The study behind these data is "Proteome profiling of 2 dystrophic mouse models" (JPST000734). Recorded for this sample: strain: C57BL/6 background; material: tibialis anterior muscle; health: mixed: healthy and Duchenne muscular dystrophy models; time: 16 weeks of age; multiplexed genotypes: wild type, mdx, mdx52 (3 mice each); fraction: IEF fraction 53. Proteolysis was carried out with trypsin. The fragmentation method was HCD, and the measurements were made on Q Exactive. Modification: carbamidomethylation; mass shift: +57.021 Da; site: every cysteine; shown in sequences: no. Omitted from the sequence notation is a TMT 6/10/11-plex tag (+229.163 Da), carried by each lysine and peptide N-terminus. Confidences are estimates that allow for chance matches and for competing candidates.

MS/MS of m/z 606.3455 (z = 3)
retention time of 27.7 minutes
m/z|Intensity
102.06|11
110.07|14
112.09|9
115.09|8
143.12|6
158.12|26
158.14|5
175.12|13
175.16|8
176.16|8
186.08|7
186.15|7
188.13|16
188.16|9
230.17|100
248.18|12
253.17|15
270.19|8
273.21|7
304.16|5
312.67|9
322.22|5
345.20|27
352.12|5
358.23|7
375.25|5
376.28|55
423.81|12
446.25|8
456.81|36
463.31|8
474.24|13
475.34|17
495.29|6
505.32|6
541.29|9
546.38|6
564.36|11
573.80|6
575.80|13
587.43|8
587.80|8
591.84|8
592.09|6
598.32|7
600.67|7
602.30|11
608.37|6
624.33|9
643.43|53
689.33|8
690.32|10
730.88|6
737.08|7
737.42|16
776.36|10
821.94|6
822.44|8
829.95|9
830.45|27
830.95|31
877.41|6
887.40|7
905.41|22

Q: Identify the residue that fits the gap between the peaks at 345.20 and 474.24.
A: A gap of 129.04 fits glutamate (E), residue mass 129.04.

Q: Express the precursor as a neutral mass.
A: It comes to 1816.015 Da, via (m/z − 1.00728) × 3.

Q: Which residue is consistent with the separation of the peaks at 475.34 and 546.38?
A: Between the peaks lies a gap of 71.04, matching alanine (A), for which the residue mass is 71.04.

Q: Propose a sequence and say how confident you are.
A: DEQSSELRPAVK (very high)

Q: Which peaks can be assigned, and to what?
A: imm. E = 102.06, imm. R-17 = 112.09, intact tag = 230.17, y4(2+) = 322.22, b1 = 345.20, y1 = 376.28, a2 = 446.25, y6(2+) = 456.81, b2 = 474.24, y2 = 475.34, y3 = 546.38, b8(2+) = 587.80, parent-17(3+) = 600.67, b3 = 602.30, y9(2+) = 608.37, y4 = 643.43, b4 = 689.33, b5 = 776.36, a6 = 877.41, b6-18 = 887.40, b6 = 905.41